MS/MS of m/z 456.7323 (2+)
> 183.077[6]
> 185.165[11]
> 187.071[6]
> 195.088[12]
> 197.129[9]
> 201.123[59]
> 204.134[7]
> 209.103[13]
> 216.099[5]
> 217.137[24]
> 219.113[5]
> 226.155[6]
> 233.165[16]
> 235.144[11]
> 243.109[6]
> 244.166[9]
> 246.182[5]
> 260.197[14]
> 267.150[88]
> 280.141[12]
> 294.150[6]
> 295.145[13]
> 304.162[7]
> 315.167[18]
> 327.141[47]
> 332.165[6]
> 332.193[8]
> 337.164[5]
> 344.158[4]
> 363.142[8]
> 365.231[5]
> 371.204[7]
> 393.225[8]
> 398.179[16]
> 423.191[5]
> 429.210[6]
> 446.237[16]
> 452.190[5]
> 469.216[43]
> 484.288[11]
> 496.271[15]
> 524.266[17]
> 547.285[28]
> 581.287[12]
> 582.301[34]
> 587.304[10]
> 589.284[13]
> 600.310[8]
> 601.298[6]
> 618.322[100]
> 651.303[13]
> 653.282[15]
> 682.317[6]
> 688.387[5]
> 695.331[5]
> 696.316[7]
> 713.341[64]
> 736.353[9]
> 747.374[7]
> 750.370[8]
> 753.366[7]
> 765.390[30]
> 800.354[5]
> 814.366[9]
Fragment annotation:
ion	m/z
y6	618.322
a2	267.150
y7	765.390
y5	547.285
y3-NH3	315.167
y4	446.237
b2	295.145
y3	332.193
y6-H2O	600.310
y7-H2O	747.374
y2	204.134
y4-NH3	429.210
y6-NH3	601.298
internal-TNQ	344.158
Potential peptides:
#1 FFATNQGK (0.99)
Mods: none | Molecular formula: C42H61N11O12 | Theoretical neutral mass: 911.4501 Da | Precursor mass error: -0.1 ppm | Share of listed intensity explained: 34% | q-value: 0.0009 | Protein match: ARF guanine-nucleotide exchange factor 2 (GEA2, P39993) | Observed mass: 911.450 Da

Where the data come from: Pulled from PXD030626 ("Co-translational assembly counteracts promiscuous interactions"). organism=Saccharomyces cerevisiae. The study asks whether structural motifs in yeast nucleoporins drive co-translational assembly of nuclear pore subcomplexes. Quantitative mass spectrometry of StrepII-tagged Nsp1 pull-downs compared complex composition between Nup57 wild-type and Nup57 mutant strains (alpha-beta domain deletion and CCS1 chimeras with Nup82). Conditions of this sample: material: affinity pull-down eluate. The protease here was trypsin. The peptides were measured on Orbitrap Fusion Lumos. Note that fragments of known charge are reported as if singly charged.